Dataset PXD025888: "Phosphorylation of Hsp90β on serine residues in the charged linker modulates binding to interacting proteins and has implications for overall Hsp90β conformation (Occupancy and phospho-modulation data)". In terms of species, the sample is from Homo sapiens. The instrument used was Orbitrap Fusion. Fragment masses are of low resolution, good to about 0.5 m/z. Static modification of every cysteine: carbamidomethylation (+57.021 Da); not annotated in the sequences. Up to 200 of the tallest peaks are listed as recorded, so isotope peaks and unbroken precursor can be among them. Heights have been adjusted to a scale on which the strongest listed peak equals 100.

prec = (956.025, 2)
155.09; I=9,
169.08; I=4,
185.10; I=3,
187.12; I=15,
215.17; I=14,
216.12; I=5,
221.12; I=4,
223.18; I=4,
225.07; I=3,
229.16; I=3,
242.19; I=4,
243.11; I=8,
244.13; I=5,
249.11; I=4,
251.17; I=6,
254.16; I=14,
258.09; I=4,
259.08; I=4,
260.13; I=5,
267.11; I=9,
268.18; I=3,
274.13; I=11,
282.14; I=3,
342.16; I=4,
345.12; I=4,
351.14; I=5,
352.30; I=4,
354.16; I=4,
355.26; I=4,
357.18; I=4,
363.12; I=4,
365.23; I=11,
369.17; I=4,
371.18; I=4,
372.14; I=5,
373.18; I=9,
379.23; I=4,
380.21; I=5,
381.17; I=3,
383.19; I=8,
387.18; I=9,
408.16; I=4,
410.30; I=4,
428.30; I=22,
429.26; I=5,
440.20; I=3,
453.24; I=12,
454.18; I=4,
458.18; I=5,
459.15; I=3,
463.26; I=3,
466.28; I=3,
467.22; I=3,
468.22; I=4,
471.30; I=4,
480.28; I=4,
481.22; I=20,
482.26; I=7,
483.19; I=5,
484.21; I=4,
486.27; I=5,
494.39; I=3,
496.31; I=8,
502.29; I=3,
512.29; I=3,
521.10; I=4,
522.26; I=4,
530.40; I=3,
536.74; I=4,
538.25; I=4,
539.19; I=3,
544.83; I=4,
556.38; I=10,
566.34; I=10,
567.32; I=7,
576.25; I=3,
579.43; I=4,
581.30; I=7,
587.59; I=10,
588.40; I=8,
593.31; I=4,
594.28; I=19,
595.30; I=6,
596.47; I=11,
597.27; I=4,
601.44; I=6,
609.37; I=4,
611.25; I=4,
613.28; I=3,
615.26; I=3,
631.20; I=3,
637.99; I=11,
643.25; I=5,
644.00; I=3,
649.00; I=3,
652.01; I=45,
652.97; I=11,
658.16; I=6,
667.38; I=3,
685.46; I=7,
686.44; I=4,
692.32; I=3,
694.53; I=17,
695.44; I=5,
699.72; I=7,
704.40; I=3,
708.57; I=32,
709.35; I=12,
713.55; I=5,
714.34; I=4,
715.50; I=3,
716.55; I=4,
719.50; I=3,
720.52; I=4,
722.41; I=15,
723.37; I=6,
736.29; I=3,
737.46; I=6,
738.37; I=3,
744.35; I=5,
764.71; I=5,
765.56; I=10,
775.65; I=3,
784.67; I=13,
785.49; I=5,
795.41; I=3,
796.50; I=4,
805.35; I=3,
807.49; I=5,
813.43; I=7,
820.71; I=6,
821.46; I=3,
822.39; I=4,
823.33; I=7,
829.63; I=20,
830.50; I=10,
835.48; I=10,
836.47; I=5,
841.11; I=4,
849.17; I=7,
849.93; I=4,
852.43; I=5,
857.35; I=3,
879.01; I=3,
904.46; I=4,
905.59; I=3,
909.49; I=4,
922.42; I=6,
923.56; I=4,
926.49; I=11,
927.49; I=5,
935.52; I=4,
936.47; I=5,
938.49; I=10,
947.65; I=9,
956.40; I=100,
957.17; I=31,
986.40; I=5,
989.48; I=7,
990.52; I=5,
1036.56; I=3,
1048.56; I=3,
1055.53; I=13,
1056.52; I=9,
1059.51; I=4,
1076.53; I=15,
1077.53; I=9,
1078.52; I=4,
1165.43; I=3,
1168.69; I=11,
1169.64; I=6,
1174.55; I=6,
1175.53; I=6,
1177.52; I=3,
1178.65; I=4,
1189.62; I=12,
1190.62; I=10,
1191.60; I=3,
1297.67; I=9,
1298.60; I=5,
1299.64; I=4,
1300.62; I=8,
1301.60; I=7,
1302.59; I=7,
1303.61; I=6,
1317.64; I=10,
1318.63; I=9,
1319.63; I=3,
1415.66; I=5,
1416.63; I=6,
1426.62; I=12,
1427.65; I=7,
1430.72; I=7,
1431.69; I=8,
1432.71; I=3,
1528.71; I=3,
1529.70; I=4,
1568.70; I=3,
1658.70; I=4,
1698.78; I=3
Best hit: TLEHLQLSHDQLLEVK[+8.0142] (99%)
Modifications: a heavy SILAC label on K16 | Formula: C78[13C]6H139N21[15N]2O27 | Calculated monoisotopic mass: 1910.0353 Da | Share of listed intensity explained: 32% | From protein: Hexokinase-2 (HK2, P52789) | Position in protein: 473-488 | Species: Homo sapiens | Precursor neutral mass: 1910.035 Da | Residues whose order the peaks leave open: T1-L2, E3-H4
Explained peaks: 155.09 y1, 187.12 a2, 215.17 b2, 254.16 y2, 365.23 y3-18, 383.19 y3, 453.24 a4, 463.26 b4-18, 481.22 b4, 482.26 b4 M+1, 496.31 y4, 566.34 a5, 576.25 b5-18, 594.28 b5, 609.37 y5, 652.01 b11(2+), 704.40 b6-18, 708.57 b12(2+), 719.50 y6-18, 722.41 b6, 723.37 b6 M+1, 737.46 y6, 738.37 y6 M+1, 807.49 a7, 829.63 b14(2+), 835.48 b7, 836.47 b7 M+1, 852.43 y7, 904.46 b8-18, 922.42 b8, 923.56 b8 M+1, 989.48 y8, 990.52 y8 M+1, 1076.53 y9, 1077.53 y9 M+1, 1174.55 b10, 1175.53 b10 M+1, 1189.62 y10, 1190.62 y10 M+1, 1300.62 y11-17, 1301.60 y11-17 M+1, 1317.64 y11, 1318.63 y11 M+1, 1415.66 b12, 1430.72 y12, 1528.71 b13, 1529.70 b13 M+1